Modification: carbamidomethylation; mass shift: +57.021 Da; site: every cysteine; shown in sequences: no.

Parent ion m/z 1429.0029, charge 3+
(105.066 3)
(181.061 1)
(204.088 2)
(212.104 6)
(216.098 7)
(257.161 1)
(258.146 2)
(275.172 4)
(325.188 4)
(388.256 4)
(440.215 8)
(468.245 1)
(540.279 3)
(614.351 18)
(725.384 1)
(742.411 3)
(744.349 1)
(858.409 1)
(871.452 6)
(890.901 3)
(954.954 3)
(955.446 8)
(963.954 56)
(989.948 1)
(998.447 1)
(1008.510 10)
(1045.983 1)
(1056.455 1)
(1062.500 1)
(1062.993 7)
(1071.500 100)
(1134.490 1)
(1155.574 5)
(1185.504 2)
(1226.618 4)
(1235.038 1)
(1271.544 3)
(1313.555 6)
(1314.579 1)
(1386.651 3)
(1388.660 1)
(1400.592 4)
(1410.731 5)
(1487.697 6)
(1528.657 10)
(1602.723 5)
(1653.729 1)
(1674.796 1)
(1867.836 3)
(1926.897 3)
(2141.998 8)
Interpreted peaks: 275.17 y2+; 388.26 y3+; 614.35 y5+; 742.41 y6+; 871.45 y7+; 1008.51 y8+; 1155.57 y9+; 1226.62 y10+; 1386.65 y11+; 1487.70 y12+; 744.35 y12++; 1602.72 y13+; 858.41 y14++; 1926.90 y16+; 963.95 y16++; 2142.00 y18+; 1071.50 y18++; 257.16 y2-H2O+; 258.15 y2-NH3+; 725.38 y6-NH3+; 954.95 y16-H2O++; 955.45 y16-NH3++; 1062.50 y18-H2O++; 1062.99 y18-NH3++; 212.10 PN internal; 216.10 SQ internal; 325.19 PNL internal; 440.22 PNLD internal; 468.25 QPEL internal
Peptide call: VGGVN(deam)YFFDVEVGRTICTKSQPNLDTCAFHEQPELQK (prob. 45%); or VGGVNYFFDVEVGRTICTKSQPNLDTCAFHEQPELQK as its M+1 isotope (prob. 35%); or VGGVNYFFDVEVGRTICTKSQ(deam)PNLDTCAFHEQPELQK (prob. 5%)
Neutral mass: 4283.987 Da

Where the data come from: Species sampled: Homo sapiens. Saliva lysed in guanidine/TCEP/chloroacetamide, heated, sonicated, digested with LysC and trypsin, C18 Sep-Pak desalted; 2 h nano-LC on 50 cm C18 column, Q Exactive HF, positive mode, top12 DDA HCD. Sample details: material: stimulated saliva; extract: LysC and trypsin digest; method: nano-LC C18 reversed phase, Q Exactive HF, top12 DDA HCD. The experiment used HCD for fragmentation.